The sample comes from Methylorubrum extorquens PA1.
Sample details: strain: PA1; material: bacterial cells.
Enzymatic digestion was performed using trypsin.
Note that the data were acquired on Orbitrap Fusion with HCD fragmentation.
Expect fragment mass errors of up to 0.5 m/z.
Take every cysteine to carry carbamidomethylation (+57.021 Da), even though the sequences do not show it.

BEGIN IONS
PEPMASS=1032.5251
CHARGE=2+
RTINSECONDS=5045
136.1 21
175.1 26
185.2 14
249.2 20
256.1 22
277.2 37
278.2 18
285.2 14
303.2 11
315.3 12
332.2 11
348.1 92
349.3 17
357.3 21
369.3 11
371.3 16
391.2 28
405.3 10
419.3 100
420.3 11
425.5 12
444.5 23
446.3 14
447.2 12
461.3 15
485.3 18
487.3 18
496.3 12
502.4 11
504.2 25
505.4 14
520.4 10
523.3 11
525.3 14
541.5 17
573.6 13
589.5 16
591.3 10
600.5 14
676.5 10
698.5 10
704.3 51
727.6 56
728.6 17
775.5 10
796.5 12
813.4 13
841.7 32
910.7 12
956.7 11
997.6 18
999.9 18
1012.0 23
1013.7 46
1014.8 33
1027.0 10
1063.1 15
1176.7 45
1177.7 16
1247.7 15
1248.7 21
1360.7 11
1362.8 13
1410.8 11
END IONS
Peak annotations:
| m/z | ion |
|---|---|
| 175.1 | y1 |
| 444.5 | y4 |
| 573.6 | y5 |
| 727.6 | y7 |
| 841.7 | y8 |
| 956.7 | y9 |
| 1013.7 | y10 |
| 1176.7 | y11 |
| 1247.7 | y12 |
| 1360.7 | y13 |
| 277.2 | b2 |
| 348.1 | b3 |
| 419.3 | b4 |
| 704.3 | b7 |
| 249.2 | a2 |
| 391.2 | a4 |
| 676.5 | a7 |
| 420.3 | b4 isotope |
| 728.6 | y7 isotope |
| 1014.8 | y10 isotope |
| 1177.7 | y11 isotope |
Candidate: YLAAIDGLAYGDNPGEGLVR
Reliability: very strong
Competing matches: none in contention
Formula: C92H142N24O30; Calculated mass: 2063.0324 Da; Mass error: +1.6 ppm; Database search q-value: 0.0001